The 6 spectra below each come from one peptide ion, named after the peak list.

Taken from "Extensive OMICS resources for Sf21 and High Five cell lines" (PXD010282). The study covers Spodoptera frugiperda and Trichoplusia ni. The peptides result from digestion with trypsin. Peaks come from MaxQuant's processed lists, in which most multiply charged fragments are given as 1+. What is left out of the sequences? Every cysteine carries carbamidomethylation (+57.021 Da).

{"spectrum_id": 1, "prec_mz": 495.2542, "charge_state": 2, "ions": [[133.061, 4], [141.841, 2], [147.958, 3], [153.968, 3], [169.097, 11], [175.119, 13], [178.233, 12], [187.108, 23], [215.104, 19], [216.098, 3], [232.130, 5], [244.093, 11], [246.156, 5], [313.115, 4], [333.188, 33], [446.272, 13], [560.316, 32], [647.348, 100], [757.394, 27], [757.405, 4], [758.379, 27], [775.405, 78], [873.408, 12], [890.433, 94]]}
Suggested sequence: VDQSNLSAR - very strong, 99%
Modified residues: none
Theoretical neutral mass: 988.4938 Da
Precursor mass error: +0.1 ppm
Backbone bonds with an ion: 8 of 8
Precursor neutral mass: 988.494 Da
Residues whose order the peaks leave open: none
Fragment annotation: [(647.348, "y6"), (890.433, "y8"), (775.405, "y7"), (333.188, "y3"), (560.316, "y5"), (757.394, "y7-H2O"), (758.379, "y7-NH3"), (187.108, "a2"), (215.104, "b2"), (175.119, "y1"), (446.272, "y4"), (873.408, "y8-NH3"), (244.093, "int. DQ"), (246.156, "y2"), (216.098, "int. QS")]

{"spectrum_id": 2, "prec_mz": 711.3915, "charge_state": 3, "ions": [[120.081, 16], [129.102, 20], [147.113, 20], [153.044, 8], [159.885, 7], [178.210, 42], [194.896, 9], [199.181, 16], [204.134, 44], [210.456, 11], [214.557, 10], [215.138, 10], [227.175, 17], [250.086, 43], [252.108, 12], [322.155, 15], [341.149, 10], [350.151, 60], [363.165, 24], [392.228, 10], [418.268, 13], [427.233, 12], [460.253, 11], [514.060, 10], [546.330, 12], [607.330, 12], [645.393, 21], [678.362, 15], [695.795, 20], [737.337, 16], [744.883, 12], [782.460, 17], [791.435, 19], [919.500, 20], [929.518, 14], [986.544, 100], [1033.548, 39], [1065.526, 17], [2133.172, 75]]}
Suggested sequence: ILNHEALQNIGFHVQTIGK - very strong, 99%
Modified residues: none
Theoretical neutral mass: 2131.1538 Da
Precursor mass error: -0.5 ppm
Backbone bonds with an ion: 14 of 18
Precursor neutral mass: 2131.153 Da
Residues whose order the peaks leave open: N3-E5, T16-I17
Fragment annotation: [(986.544, "y9"), (204.134, "y2"), (1033.548, "b9"), (645.393, "y6"), (129.102, "y1-H2O"), (919.500, "b8"), (147.113, "y1"), (791.435, "b7"), (782.460, "y7"), (227.175, "b2"), (120.081, "Imm-F"), (199.181, "a2"), (678.362, "b6"), (929.518, "y8"), (418.268, "y4"), (427.233, "int. ALQN"), (252.108, "int. NH"), (607.330, "b5"), (546.330, "y5"), (460.253, "b8++"), (215.138, "int. TI")]

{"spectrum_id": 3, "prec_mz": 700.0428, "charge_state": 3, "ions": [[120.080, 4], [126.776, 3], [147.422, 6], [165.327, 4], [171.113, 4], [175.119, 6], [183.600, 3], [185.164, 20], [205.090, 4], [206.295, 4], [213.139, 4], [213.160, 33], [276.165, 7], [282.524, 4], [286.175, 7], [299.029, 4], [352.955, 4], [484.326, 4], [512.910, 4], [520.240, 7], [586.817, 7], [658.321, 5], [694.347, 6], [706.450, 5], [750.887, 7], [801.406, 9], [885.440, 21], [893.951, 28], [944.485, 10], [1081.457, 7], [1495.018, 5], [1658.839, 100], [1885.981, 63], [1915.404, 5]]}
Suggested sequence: LVVQGTITDRPPSESLETR - strong, 90%
Modified residues: none
Theoretical neutral mass: 2097.1066 Da
Precursor mass error: -0.0 ppm
Backbone bonds with an ion: 8 of 18
Precursor neutral mass: 2097.107 Da
Residues whose order the peaks leave open: L1-V2, T8-E17
Fragment annotation: [(1658.839, "y15"), (1885.981, "y17"), (213.160, "b2"), (893.951, "y16++"), (885.440, "y16-NH3++"), (185.164, "a2"), (801.406, "y14++"), (276.165, "y2"), (750.887, "y13++"), (694.347, "y12++"), (175.119, "y1")]

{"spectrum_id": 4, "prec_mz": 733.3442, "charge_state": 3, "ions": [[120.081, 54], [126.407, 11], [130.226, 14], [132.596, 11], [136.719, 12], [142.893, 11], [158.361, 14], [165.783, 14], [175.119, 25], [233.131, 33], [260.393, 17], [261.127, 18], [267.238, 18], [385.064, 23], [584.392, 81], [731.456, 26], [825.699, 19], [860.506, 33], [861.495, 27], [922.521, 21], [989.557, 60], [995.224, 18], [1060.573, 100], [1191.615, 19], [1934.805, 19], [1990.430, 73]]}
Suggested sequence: M(+15.99)LEDMLEEMAEEFPALKR - strong, 85%
Modified residues: oxidation on M1
Theoretical neutral mass: 2197.0105 Da
Precursor mass error: +0.1 ppm
Backbone bonds with an ion: 8 of 17
Precursor neutral mass: 2197.011 Da
Residues whose order the peaks leave open: M1-L2, E3-E8, P14-K17
Fragment annotation: [(1060.573, "y9"), (584.392, "y5"), (989.557, "y8"), (120.081, "Imm-F"), (233.131, "a2"), (860.506, "y7"), (731.456, "y6"), (175.119, "y1"), (1191.615, "y10"), (261.127, "b2")]

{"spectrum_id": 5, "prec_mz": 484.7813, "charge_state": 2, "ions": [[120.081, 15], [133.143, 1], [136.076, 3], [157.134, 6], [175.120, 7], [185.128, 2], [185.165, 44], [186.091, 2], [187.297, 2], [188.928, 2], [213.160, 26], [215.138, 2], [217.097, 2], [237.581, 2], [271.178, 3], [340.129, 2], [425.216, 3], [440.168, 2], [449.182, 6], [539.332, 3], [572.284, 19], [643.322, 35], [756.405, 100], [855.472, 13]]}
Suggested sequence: IVLAFYSR - very strong, 99%
Modified residues: none
Theoretical neutral mass: 967.5491 Da
Precursor mass error: -1.1 ppm
Backbone bonds with an ion: 6 of 7
Precursor neutral mass: 967.548 Da
Residues whose order the peaks leave open: Y6-S7
Fragment annotation: [(756.405, "y6"), (185.165, "a2"), (643.322, "y5"), (213.160, "b2"), (572.284, "y4"), (120.081, "Imm-F"), (855.472, "y7"), (175.120, "y1"), (157.134, "int. LA-CO"), (136.076, "Imm-Y"), (425.216, "y3"), (185.128, "int. LA")]

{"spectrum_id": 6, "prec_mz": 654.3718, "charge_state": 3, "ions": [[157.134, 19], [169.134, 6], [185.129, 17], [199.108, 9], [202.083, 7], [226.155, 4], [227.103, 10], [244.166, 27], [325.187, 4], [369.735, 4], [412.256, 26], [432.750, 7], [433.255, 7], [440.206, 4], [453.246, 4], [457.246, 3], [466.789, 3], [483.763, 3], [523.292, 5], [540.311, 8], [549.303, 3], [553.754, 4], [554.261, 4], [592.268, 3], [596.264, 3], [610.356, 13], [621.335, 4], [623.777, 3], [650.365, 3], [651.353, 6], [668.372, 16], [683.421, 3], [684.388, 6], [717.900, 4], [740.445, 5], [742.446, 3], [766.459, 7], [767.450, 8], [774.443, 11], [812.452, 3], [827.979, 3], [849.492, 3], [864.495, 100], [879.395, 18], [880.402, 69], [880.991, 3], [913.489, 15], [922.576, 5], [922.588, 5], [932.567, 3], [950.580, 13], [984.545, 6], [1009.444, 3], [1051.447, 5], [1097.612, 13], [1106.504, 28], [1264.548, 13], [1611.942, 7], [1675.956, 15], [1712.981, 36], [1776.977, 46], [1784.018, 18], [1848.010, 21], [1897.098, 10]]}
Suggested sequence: LATQLRGPLM(+15.99)PVQQPAPK - very strong, 99%
Modified residues: oxidation on M10
Theoretical neutral mass: 1960.0928 Da
Precursor mass error: +0.4 ppm
Backbone bonds with an ion: 14 of 17
Precursor neutral mass: 1960.094 Da
Residues whose order the peaks leave open: P8-L9, P15-A16, P17-K18
Fragment annotation: [(864.495, "y8"), (1776.977, "y16"), (1712.981, "y16-CH4SO"), (244.166, "y2"), (412.256, "y4"), (1848.010, "y17"), (157.134, "a2"), (1784.018, "y17-CH4SO"), (185.129, "b2"), (668.372, "y6"), (1675.956, "y15"), (950.580, "b9"), (1097.612, "b10"), (774.443, "y14++"), (540.311, "y5"), (767.450, "y7"), (1611.942, "y15-CH4SO"), (433.255, "y8++ iso1"), (432.750, "y8++"), (651.353, "y6-NH3"), (740.445, "b7"), (922.588, "a9"), (523.292, "y5-NH3"), (453.246, "int. PVQQ"), (325.187, "int. PVQ"), (621.335, "int. PVQQPA"), (717.900, "y13++"), (226.155, "y2-H2O"), (742.446, "y14-CH4SO++"), (457.246, "int. LM(+15.99)PV"), (683.421, "b6"), (932.567, "b9-H2O"), (466.789, "b9-H2O++"), (549.303, "b10++")]